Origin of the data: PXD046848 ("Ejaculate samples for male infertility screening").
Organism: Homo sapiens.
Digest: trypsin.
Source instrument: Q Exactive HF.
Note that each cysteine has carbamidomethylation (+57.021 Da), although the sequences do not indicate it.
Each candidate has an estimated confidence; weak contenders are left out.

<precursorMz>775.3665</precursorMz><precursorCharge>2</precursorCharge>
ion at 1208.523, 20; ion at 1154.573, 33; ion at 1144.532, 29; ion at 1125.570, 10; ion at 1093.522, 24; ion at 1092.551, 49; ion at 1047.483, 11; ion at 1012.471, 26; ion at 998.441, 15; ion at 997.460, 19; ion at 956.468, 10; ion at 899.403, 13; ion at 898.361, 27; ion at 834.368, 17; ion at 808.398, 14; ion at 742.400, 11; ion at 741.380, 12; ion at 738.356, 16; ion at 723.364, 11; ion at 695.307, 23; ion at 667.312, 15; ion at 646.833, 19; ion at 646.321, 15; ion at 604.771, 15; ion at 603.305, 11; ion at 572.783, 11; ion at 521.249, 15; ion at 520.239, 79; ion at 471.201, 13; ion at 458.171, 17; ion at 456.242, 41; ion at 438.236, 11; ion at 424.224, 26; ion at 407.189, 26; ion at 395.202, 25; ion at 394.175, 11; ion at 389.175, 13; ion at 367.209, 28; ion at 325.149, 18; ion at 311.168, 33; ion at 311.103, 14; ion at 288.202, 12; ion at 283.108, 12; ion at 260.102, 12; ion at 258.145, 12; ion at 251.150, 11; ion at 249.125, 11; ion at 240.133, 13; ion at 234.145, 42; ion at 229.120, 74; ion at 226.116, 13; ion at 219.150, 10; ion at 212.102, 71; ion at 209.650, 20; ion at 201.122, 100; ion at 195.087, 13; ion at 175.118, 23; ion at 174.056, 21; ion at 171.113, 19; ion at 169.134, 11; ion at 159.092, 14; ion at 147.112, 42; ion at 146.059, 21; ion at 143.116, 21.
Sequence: DLLPNVCAFPM[Oxidation]EK (highly likely, 85%); else DLLPNVCAFP[Oxidation]MEK (less likely, 5%)
The fragments leave the site open.
Chemical formula: C68H108N16O21S2; Calculated mass: 1548.7316 Da; Precursor mass error: -8.5 ppm; Bonds covered: 7 of 12; Protein match: Kunitz-type protease inhibitor 3 (SPINT3, P49223); Location: 30-42; Protein's organism: Homo sapiens; Measured neutral mass: 1548.718 Da; Residues the ladder does not order: D1-L2, P4-N5, V6-C7, P10-E12
Peak annotations (first sequence): {"147.112": "y1", "520.239": "y4", "667.312": "y5", "738.356": "y6", "997.460": "y8", "1208.523": "y10", "604.771": "y10++", "229.120": "b2", "258.145": "y2-H2O", "456.242": "y4-CH4SO", "201.122": "a2", "311.168": "int(PNV)", "471.201": "int(PNVC)"}